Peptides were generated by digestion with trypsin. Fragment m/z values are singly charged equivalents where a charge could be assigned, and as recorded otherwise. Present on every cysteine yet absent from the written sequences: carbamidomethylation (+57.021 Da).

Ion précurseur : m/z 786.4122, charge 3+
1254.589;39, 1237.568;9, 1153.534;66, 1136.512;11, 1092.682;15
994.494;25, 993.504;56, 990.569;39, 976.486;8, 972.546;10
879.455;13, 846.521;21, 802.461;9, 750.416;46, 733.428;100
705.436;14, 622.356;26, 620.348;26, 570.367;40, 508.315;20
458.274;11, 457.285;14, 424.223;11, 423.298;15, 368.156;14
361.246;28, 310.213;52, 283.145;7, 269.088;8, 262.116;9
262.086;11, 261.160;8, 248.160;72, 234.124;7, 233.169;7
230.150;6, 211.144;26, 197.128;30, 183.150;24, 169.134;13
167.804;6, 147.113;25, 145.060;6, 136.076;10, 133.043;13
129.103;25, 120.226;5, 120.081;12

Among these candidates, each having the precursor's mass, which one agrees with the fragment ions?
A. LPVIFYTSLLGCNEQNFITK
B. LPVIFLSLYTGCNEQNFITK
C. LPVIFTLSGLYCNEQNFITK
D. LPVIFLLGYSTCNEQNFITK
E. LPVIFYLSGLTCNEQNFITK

Option E. Ion matches (b and y): 14 for A, 13 for B, 13 for C, 14 for D and 17 for E.

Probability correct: 99%
Peak identities: 733.428 b6 | 248.160 y2 | 1153.534 y9 | 993.504 y8 | 310.213 b3 | 750.416 y6 | 570.367 b5 | 1254.589 y10 | 990.569 b9 | 197.128 int(PV) | 361.246 y3 | 622.356 y5 | 211.144 b2 | 620.348 int(PVIFY) | 147.113 y1 | 129.103 y1-H2O | 183.150 a2 | 846.521 b7 | 508.315 y4 | 423.298 b4 | 457.285 int(PVIF) | 705.436 a6 | 169.134 int(PV-CO) | 879.455 y7 | 133.043 imm. C(cam) | 120.081 imm. F | 262.086 int(TC) | 424.223 int(IFY) | 1136.512 y9-NH3 | 136.076 imm. Y | 972.546 b9-H2O | 1237.568 y10-NH3 | 261.160 int(IF) | 976.486 y8-NH3 | 145.060 int(SG) | 230.150 y2-H2O